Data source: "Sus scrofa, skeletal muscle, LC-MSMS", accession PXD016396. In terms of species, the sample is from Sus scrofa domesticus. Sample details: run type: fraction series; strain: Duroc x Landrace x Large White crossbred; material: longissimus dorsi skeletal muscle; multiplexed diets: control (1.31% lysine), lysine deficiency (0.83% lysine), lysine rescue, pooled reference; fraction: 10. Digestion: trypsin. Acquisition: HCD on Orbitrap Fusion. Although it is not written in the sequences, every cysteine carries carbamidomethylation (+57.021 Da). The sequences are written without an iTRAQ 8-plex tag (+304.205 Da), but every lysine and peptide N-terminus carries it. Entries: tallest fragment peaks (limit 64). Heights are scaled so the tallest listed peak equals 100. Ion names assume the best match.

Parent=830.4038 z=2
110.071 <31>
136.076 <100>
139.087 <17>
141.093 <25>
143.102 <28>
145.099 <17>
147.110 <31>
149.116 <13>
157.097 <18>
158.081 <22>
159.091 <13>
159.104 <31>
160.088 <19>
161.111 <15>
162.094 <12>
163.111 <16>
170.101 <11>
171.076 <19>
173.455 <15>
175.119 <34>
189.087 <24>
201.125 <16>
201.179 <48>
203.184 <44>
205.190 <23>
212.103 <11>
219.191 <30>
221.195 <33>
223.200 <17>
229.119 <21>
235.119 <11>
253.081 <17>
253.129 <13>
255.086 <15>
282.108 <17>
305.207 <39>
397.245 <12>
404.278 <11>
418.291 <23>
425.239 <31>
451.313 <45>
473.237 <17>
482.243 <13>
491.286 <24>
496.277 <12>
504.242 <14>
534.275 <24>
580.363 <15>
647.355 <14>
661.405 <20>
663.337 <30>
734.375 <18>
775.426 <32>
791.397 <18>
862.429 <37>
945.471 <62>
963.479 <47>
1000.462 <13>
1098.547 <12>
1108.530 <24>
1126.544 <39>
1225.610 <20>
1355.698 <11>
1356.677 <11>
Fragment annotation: 534.275 is y5 | 491.286 is b1 | 663.337 is b3 | 734.375 is b4 | 791.397 is b5 | 862.429 is b6 | 963.479 is b7 | 1126.544 is b8 | 1225.610 is b9 | 189.087 is y2-H2O | 945.471 is b7-H2O | 1108.530 is b8-H2O | 1098.547 is a8 | 136.076 is imm(Y) | 159.091 is imm(W)
Sequence: WGDAGATYVVEST (confidence 99%)
Theoretical neutral mass: 1658.8095 Da
Intensity explained: 32%
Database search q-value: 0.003
Peptide ends: one end was not made by the enzyme
Stretches of unproven order: G2-D3, V10-T13